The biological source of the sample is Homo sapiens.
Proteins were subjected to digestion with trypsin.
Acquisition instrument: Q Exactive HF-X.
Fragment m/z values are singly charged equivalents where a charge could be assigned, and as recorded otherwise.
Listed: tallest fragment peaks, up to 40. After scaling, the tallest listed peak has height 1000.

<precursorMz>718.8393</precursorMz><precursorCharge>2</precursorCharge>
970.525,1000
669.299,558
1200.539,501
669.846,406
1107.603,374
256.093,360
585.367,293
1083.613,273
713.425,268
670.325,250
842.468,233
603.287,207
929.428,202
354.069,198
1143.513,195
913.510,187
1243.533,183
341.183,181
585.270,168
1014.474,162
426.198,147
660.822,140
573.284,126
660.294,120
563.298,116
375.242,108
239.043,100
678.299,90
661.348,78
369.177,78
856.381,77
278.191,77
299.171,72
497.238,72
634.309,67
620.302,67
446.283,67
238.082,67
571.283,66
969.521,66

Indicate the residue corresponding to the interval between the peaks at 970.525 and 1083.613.
A gap of 113.088 fits leucine or isoleucine (L/I), residue mass 113.084.

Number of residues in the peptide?
Residues: 14.

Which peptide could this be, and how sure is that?
S(ph)ADIGAEGAPSHLK(+4)
Est. probability: 99%

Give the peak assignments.
239.043 [b2] | 256.093 [b3-H3PO4] | 354.069 [b3] | 369.177 [b4-H3PO4] | 426.198 [b5-H3PO4] | 497.238 [b6-H3PO4] | 585.367 [y5] | 669.846 [precursor-H3PO4++] | 713.425 [y7] | 842.468 [y8] | 913.510 [y9] | 970.525 [y10] | 1083.613 [y11]

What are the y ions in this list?
y5, y7, y8, y9, y10 and y11.